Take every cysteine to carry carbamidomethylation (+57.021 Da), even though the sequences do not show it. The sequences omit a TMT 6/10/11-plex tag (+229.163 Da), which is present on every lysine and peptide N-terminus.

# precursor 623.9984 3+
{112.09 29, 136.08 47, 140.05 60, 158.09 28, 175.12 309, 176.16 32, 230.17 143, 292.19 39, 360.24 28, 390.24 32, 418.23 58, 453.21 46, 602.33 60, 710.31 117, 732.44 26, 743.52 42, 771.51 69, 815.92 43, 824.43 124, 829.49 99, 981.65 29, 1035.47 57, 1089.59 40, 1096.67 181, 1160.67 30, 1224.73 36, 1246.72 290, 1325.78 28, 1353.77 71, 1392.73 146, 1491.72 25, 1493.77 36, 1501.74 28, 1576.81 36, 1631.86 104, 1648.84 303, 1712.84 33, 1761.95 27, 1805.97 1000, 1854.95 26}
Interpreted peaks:
- y1 +R, 175.12
- y3 +YD, 453.21
- y5 +QE, 710.31
- y8 +PLD, 1035.47
- y9 +K, 1392.73
- y10 +T, 1493.77
- b6, 1160.67
- y1-NH3, 158.09
- b3-CH4SO, 771.51
- b5-CH4SO, 981.65
- b6-CH4SO, 1096.67
- b7-CH4SO, 1224.73
- b8-CH4SO, 1353.77
- b10-CH4SO, 1631.86
- R-NH3 immonium, 112.09
- Y immonium, 136.08
- whole tag, 230.17
Candidates:
* M[Oxidation]TKPLDQEYDR, 99%
PTMs: oxidation on M1 | Matched intensity: 37% | Cleavages seen: 6 of 10 | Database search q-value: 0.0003 | Protein match: Uncharacterized protein (NEMVEDRAFT_v1g207976, A7S7G8) | Protein's organism: Nematostella vectensis | Residues whose order the peaks leave open: P4-D6, Q7-E8, Y9-D10

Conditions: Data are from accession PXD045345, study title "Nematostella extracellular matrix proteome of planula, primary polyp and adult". Sample from Nematostella vectensis. Sample conditions: material: decellularized mesoglea (extracellular matrix). The protein sample was treated with trypsin for digestion. The instrument was Q Exactive.